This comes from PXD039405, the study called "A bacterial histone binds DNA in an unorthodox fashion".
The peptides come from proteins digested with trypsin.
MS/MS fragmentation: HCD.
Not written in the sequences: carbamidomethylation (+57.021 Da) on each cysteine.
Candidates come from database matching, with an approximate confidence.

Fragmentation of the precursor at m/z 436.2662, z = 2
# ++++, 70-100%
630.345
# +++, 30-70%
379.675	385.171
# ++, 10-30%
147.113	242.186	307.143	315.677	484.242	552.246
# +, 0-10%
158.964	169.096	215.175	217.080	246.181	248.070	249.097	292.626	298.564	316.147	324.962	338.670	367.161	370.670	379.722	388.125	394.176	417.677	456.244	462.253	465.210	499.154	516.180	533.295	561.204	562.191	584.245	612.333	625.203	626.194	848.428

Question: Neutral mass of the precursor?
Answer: Take the m/z, subtract 1.00728, multiply what remains by 2, and you get 870.518 Da.

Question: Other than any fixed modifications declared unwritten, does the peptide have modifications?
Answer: No, none.

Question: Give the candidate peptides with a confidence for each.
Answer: LKPASEVK (secure)

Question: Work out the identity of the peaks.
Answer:
630.345,y6
385.171,int PASE
147.113,y1
242.186,b2
484.242,int PASEV
315.677,y6(2+)
462.253,y4
533.295,y5
379.722,y7(2+)
169.096,int PA
246.181,y2
612.333,y6-H2O
217.080,int SE

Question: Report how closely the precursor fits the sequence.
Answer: Taking 436.2660 as the calculated m/z, the error equals +0.4 ppm.

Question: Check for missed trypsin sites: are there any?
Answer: There are none.

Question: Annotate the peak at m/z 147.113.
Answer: It is y1 at m/z 147.113: the last residue (K), charge 1+.

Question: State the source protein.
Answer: Putative disulphide-isomerase (Bd1341, Q6MNB8, Bdellovibrio bacteriovorus), residues 109 to 116.